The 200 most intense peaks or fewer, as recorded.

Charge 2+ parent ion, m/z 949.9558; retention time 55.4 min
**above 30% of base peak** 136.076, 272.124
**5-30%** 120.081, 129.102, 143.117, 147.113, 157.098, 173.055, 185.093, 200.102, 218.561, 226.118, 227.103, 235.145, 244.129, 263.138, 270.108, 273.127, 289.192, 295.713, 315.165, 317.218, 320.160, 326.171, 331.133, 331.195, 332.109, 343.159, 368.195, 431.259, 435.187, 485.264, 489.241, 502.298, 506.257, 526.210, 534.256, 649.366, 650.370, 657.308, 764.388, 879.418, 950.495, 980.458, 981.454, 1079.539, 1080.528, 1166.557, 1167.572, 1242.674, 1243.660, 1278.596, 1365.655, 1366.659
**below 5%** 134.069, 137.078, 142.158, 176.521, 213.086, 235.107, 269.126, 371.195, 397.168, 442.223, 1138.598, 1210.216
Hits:
* DGVYVAQSVTDDFANGIK [99%]
PTMs: none
Chemical formula: C83H127N21O30
Calculated mass: 1897.9058 Da
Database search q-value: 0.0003
Order not fixed by the main ion series: D1-G2, A6-Q7, G16-I17
Explained peaks: 147.11 -> y1, 317.22 -> y3, 431.26 -> y4, 502.30 -> y5, 649.37 -> y6, 764.39 -> y7, 879.42 -> y8, 980.46 -> y9, 1079.54 -> y10, 1166.56 -> y11, 1365.66 -> y13, 173.06 -> b2, 272.12 -> b3, 435.19 -> b4, 534.26 -> b5, 129.10 -> y1-H2O, 485.26 -> y5-NH3, 244.13 -> a3, 506.26 -> a5, 157.10 -> internal-GV, 200.10 -> internal-AQ, 235.15 -> internal-VY-CO, 263.14 -> internal-VY, 315.17 -> internal-QSV, 320.16 -> internal-GVY, 332.11 -> internal-TDD, 120.08 -> imm(F), 136.08 -> imm(Y), 137.08 -> imm(Y) isotope, 273.13 -> b3 isotope, 650.37 -> y6 isotope, 981.45 -> y9 isotope, 1366.66 -> y13 isotope

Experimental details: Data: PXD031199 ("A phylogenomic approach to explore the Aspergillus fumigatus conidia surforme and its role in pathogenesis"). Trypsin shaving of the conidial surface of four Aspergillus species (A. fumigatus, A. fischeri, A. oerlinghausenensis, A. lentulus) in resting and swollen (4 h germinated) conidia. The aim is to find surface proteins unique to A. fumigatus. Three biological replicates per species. Conditions of this sample: material: conidial surface peptides (trypsin shaving); medium: potato dextrose agar. Enzyme: trypsin. Data acquired on Q Exactive HF.